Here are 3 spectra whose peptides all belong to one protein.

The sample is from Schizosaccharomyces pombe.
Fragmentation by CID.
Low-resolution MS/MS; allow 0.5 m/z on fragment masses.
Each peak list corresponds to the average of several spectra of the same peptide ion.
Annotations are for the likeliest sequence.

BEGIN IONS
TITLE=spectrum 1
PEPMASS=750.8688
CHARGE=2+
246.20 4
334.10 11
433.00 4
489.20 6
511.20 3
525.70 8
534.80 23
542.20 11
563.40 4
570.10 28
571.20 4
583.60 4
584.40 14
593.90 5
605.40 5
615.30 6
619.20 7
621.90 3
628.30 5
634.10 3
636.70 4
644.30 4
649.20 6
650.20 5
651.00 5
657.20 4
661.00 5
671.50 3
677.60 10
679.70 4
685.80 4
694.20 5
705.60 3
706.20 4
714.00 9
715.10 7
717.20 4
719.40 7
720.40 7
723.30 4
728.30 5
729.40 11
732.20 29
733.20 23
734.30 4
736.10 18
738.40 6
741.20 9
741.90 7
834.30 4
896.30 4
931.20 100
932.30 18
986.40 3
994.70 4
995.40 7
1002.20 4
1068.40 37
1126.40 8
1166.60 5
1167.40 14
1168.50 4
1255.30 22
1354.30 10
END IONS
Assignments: [(246.20, "y2 +VK"), (719.40, "y6"), (834.30, "y7 +D"), (931.20, "y8 +P"), (1068.40, "y9 +H"), (534.80, "y9 2+"), (1167.40, "y10 +V"), (584.40, "y10 2+"), (334.10, "b2 +FW"), (433.00, "b3 +V"), (570.10, "b4 +H"), (896.30, "b7 +PDN"), (995.40, "b8 +V"), (1126.40, "b9 +M"), (1255.30, "b10 +E"), (1354.30, "b11 +V"), (649.20, "b5-H2O"), (542.20, "a4"), (677.60, "y11 2+ or b11 2+"), (571.20, "b4 M+1"), (932.30, "y8 M+1"), (1168.50, "y10 M+1")]
Best candidate: FWVHPDNVMEVK [0.99]

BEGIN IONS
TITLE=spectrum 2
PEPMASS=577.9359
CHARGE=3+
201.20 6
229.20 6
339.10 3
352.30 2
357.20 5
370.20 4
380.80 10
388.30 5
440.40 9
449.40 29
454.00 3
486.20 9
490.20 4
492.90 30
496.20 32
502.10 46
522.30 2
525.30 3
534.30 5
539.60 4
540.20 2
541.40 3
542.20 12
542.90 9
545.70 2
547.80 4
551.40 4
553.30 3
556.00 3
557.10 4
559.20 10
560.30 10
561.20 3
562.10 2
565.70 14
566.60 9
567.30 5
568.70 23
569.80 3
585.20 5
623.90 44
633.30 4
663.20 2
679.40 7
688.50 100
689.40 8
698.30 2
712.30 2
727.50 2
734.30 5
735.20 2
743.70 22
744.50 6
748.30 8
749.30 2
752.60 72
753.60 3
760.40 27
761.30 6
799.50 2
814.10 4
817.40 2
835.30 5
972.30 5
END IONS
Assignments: [(534.30, "y6"), (663.20, "y7 +E"), (760.40, "y8 +P"), (380.80, "y8 2+"), (449.40, "y9 2+ +H"), (492.90, "y10 2+ +S"), (623.90, "y12 2+ +VY"), (688.50, "y13 2+ +E"), (752.60, "y14 2+ +Q"), (502.10, "y14 3+"), (229.20, "b2 +DL"), (357.20, "b3 +Q"), (486.20, "b4 +E"), (585.20, "b5 +V"), (748.30, "b6 +Y"), (835.30, "b7 +S"), (972.30, "b8 +H"), (440.40, "y9-H2O 2+"), (567.30, "b5-H2O"), (817.40, "b7-H2O"), (201.20, "a2"), (565.70, "y11-NH3 2+ or y11-H2O 2+"), (749.30, "b6 M+1"), (761.30, "y8 M+1")]
Best candidate: DLQEVYSHPEGSAGSR [0.99]

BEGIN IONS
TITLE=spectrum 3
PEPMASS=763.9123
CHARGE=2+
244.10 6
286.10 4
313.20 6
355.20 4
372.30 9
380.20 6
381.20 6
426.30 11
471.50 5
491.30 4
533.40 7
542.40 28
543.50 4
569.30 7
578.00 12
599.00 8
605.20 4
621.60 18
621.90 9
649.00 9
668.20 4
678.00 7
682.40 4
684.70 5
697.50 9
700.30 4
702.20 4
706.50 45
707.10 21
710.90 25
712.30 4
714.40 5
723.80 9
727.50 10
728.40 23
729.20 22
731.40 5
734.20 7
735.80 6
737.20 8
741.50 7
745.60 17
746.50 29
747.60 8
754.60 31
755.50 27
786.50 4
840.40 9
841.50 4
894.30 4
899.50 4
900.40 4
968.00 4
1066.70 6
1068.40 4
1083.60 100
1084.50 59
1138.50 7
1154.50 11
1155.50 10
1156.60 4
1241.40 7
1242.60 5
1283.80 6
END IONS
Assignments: [(244.10, "y2 +PK"), (372.30, "y3 +K"), (899.50, "y8"), (1083.60, "y10 +PS"), (542.40, "y10 2+"), (1154.50, "y11 +A"), (578.00, "y11 2+"), (621.60, "y12 2+ +S"), (678.00, "y13 2+ +L"), (706.50, "y14 2+ +G"), (286.10, "b3 +DGL"), (1283.80, "b13"), (697.50, "y14-H2O 2+"), (426.30, "b5-H2O"), (1138.50, "b12-NH3"), (900.40, "a10"), (754.60, "precursor-H2O 2+"), (1084.50, "y10 M+1")]
Best candidate: DGLSAPSNSVQVKPK [0.99]

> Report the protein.
Vacuolar transporter chaperone complex subunit 2 (vtc2, O13718).

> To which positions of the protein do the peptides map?
DGLSAPSNSVQVKPK (173-187), FWVHPDNVMEVK (206-217), DLQEVYSHPEGSAGSR (497-512).

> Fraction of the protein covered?
Covered residues: 43/734 (6%).